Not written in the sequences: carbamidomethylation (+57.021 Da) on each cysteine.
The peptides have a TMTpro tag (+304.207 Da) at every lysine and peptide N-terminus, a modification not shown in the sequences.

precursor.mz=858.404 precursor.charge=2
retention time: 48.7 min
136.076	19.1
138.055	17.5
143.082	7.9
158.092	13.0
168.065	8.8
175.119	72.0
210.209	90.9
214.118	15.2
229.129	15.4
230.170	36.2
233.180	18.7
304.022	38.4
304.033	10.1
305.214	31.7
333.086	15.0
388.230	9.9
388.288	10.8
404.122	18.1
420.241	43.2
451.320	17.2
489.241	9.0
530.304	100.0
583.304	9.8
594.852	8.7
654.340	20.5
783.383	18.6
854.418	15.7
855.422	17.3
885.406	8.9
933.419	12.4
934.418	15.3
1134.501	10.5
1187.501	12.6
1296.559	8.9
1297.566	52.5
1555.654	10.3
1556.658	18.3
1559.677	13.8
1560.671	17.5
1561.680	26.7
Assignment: DYAEACGDAAAAAR, 99%
Mods: only the fixed ones | Molecular formula: C64[13C]7H111N19[15N]2O26S | Theoretical neutral mass: 1714.7905 Da | Cleavages seen: 8 of 13 | Source protein: Uncharacterized protein RGD1309188_predicted (Timm29, A6JNT6) | Precursor neutral mass: 1714.793 Da | Residues whose order the peaks leave open: C6-D8
Fragment assignments:
530.304 → y6
175.119 → y1
420.241 → b1
305.214 → cleaved tag
654.340 → b3
136.076 → Imm-Y
783.383 → b4
404.122 → internal ACGD
854.418 → b5
229.129 → y2-NH3
214.118 → internal AAA
333.086 → internal CGD
158.092 → y1-NH3
933.419 → y10
388.230 → y4
583.304 → b2
1296.559 → y13

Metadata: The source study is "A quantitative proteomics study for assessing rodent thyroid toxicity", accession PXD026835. Sample origin: Rattus norvegicus. Sample details: strain: Wistar (RjHan:WI), male; material: liver; fraction: 2. The digest was prepared with trypsin. Fragmentation by HCD; spectra measured on Q Exactive HF.